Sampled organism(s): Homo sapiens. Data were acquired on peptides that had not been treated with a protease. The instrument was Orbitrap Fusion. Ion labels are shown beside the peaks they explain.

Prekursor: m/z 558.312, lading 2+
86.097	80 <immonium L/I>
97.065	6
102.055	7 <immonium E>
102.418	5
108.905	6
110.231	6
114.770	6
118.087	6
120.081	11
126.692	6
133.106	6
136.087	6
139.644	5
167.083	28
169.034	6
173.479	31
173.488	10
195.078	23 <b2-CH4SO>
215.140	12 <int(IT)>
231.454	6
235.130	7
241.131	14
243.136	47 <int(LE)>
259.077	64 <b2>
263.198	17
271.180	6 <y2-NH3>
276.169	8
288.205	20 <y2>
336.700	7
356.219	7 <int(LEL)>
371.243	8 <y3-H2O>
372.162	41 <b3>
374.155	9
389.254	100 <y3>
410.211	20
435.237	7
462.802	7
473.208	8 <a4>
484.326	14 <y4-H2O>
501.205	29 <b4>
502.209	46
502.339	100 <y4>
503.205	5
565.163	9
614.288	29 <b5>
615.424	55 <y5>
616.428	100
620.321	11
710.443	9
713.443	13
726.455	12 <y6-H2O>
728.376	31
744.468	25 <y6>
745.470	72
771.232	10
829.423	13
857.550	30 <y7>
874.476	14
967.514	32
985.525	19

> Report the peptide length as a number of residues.
9 residues.

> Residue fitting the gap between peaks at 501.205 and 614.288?
That is a gap of 113.083, so it matches leucine or isoleucine (L/I) (residue mass 113.084).

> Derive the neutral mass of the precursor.
1114.609 Da = 2 × (m/z − 1.00728).

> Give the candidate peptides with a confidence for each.
[-17.0265]-QM[+15.9949]LELITRL 0.99

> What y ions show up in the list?
y2, y3, y4, y5, y6 and y7.

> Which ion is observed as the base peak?
The signal at m/z 389.254 corresponds to y3, namely the last 3 residues (TRL), charge 1+.

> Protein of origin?
Endoribonuclease Dicer (DICER1, Q9UPY3), residues 841 to 849.